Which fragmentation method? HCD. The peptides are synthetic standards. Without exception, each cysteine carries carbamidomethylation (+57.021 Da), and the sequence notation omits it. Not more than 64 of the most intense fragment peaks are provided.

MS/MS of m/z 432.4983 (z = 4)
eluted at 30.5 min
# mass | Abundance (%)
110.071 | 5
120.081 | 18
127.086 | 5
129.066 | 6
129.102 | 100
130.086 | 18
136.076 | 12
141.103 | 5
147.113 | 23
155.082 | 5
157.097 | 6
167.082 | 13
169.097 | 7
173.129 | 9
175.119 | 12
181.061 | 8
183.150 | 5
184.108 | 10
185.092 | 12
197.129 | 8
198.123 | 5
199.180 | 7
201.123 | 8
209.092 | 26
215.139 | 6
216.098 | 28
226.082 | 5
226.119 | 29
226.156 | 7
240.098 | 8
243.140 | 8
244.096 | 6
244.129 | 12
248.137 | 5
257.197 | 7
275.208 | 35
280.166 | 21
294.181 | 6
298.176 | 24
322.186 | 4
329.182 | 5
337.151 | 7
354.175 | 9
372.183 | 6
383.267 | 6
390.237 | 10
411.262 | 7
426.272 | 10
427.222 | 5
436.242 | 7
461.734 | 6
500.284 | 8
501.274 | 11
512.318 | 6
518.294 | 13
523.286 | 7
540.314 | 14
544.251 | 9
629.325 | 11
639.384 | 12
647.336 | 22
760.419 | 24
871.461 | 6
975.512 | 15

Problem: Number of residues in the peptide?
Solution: Its length is 15 residues.

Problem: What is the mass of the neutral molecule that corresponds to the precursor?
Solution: Neutral mass = 4 × (m/z − 1.00728) = 1725.964 Da.

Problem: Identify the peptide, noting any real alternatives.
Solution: VNKPSLISQLEQDKK (0.99)

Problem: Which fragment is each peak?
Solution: y1-18 = 129.102 | y2 = 275.208 | int PSL = 298.176 | y6 = 760.419 | y1 = 147.113 | y5 = 647.336 | int PSL-18 = 280.166 | y1-17 = 130.086 | y8 = 975.512 | y4 = 518.294 | b6 = 639.384 | y5-18 = 629.325 | y3 = 390.237 | int KPSL = 426.272 | y4-18 = 500.284 | int PSLI = 411.262 | y2-18 = 257.197 | y7-17 = 871.461 | int ISQ = 329.182

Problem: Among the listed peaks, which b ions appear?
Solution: b6.